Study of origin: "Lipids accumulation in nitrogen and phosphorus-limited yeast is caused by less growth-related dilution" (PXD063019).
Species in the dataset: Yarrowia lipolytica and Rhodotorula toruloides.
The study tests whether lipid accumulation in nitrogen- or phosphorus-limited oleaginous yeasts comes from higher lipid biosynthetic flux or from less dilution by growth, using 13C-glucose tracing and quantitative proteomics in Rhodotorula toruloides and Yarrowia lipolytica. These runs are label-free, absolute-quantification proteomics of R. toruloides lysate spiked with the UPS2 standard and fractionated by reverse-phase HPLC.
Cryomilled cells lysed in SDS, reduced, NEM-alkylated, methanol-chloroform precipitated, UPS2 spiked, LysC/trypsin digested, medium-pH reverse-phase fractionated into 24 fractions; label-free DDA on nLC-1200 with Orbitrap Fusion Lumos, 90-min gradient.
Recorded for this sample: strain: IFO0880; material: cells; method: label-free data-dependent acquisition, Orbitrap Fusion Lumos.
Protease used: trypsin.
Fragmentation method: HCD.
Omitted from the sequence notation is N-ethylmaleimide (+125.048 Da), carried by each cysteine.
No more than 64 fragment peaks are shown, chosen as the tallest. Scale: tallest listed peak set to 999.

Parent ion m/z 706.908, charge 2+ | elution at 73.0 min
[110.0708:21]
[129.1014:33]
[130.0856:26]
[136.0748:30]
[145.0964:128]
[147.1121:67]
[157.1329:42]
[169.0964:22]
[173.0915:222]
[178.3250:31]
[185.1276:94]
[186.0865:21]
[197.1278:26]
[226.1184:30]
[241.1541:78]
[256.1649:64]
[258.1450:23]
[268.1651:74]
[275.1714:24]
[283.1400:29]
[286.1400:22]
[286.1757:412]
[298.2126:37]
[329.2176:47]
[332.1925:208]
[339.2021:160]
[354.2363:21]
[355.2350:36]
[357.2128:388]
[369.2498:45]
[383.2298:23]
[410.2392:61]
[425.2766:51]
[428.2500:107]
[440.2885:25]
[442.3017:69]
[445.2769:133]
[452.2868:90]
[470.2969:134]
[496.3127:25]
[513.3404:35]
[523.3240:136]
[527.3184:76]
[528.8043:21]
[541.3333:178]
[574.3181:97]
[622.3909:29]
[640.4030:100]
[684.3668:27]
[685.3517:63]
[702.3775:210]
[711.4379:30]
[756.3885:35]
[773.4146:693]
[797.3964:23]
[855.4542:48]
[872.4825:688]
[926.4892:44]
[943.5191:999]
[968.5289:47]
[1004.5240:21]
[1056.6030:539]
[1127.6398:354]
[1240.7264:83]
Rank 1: TALALAVAQELGQK
Certainty: 99%
Precursor neutral mass: 1411.801 Da
Order taken from the database: T1-A2
Peaks accounted for:
[110.0708:21] (n/a)
[129.1014:33] (y1-H2O)
[130.0856:26] (y1-NH3)
[136.0748:30] (n/a)
[145.0964:128] (a2)
[147.1121:67] (y1)
[157.1329:42] (internal AL-CO)
[169.0964:22] (n/a)
[173.0915:222] (b2)
[178.3250:31] (n/a)
[185.1276:94] (internal AL)
[186.0865:21] (internal GQ)
[197.1278:26] (n/a)
[226.1184:30] (n/a)
[241.1541:78] (n/a)
[256.1649:64] (internal ALA)
[258.1450:23] (y2-NH3)
[268.1651:74] (b3-H2O)
[275.1714:24] (y2)
[283.1400:29] (n/a)
[286.1400:22] (n/a)
[286.1757:412] (b3)
[298.2126:37] (internal LAL)
[329.2176:47] (a4)
[332.1925:208] (y3)
[339.2021:160] (b4-H2O)
[354.2363:21] (n/a)
[355.2350:36] (internal ALAV)
[357.2128:388] (b4)
[369.2498:45] (internal ALAL)
[383.2298:23] (n/a)
[410.2392:61] (n/a)
[425.2766:51] (n/a)
[428.2500:107] (y4-NH3)
[440.2885:25] (n/a)
[442.3017:69] (a5)
[445.2769:133] (y4)
[452.2868:90] (b5-H2O)
[470.2969:134] (b5)
[496.3127:25] (n/a)
[513.3404:35] (a6)
[523.3240:136] (b6-H2O)
[527.3184:76] (n/a)
[528.8043:21] (y10^2+)
[541.3333:178] (b6)
[574.3181:97] (y5)
[622.3909:29] (b7-H2O)
[640.4030:100] (b7)
[684.3668:27] (y6-H2O)
[685.3517:63] (y6-NH3)
[702.3775:210] (y6)
[711.4379:30] (b8)
[756.3885:35] (y7-NH3)
[773.4146:693] (y7)
[797.3964:23] (n/a)
[855.4542:48] (y8-NH3)
[872.4825:688] (y8)
[926.4892:44] (y9-NH3)
[943.5191:999] (y9)
[968.5289:47] (n/a)
[1004.5240:21] (n/a)
[1056.6030:539] (y10)
[1127.6398:354] (y11)
[1240.7264:83] (y12)